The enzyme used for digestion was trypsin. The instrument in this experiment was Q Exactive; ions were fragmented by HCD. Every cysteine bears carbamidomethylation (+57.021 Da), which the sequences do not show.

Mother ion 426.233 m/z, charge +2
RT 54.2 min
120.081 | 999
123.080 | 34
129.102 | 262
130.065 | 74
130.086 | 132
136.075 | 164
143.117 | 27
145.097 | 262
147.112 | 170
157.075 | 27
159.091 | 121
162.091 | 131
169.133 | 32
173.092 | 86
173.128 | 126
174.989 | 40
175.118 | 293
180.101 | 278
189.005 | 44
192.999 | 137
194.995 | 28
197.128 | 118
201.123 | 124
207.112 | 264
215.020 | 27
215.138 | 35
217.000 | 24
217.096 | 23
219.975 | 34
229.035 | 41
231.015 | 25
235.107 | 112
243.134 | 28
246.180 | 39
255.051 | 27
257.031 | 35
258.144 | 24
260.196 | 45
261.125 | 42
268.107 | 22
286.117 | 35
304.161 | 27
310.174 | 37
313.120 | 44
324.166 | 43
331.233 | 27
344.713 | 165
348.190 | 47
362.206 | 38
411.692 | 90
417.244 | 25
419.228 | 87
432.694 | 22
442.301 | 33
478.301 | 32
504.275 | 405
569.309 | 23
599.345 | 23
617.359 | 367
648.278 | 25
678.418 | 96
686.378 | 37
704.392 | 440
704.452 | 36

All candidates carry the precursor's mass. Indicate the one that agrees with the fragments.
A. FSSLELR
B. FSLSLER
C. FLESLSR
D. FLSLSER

Answer: B (FSLSLER). Matched b and y ion counts: 5 for A, 8 for B, 2 for C and 5 for D.

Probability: 0.99
Interpreted peaks:
* 120.081 = imm F
* 173.128 = internal-SL-CO
* 175.118 = y1
* 201.123 = internal-SL
* 207.112 = a2
* 215.138 = internal-LE-CO
* 217.096 = b2-H2O
* 235.107 = b2
* 243.134 = internal-LE
* 304.161 = y2
* 348.190 = b3
* 417.244 = y3
* 504.275 = y4
* 599.345 = y5-H2O
* 617.359 = y5
* 686.378 = y6-H2O
* 704.392 = y6